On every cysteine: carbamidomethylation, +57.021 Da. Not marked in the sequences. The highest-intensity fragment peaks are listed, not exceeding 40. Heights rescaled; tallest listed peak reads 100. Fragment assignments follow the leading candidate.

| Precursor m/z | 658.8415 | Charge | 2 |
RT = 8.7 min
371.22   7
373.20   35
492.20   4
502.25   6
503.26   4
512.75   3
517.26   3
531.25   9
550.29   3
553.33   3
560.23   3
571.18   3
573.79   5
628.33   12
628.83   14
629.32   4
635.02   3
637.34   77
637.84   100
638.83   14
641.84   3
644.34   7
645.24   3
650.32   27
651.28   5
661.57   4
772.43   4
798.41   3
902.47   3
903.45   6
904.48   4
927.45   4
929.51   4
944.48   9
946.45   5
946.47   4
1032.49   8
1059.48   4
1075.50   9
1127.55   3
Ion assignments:
- b3, 371.22
- y3, 373.20
- y4, 502.25
- a4, 503.26
- b8-NH3 2+, 512.75
- b4, 531.25
- b5, 644.34
- parent-NH3 2+, 650.32
- b6-NH3, 798.41
- b7-NH3, 927.45
- b7, 944.48
- y8, 1075.50
Possible sequences:
#1 KLECLK(carb)EPEK (confidence 90%)
PTMs: carbamylation on K6; Chemical formula: C56H97N15O19S; Calculated monoisotopic mass: 1315.6806 Da; Backbone bonds with an ion: 6 of 9; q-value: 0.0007; Stretches of unproven order: K1-L2, P8-K10

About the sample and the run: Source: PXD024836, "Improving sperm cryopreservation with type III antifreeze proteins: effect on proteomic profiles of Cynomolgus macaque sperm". Sample conditions: organism: Macaca fascicularis; material: sperm. The proteins underwent trypsin digestion. MS instrument: timsTOF Pro.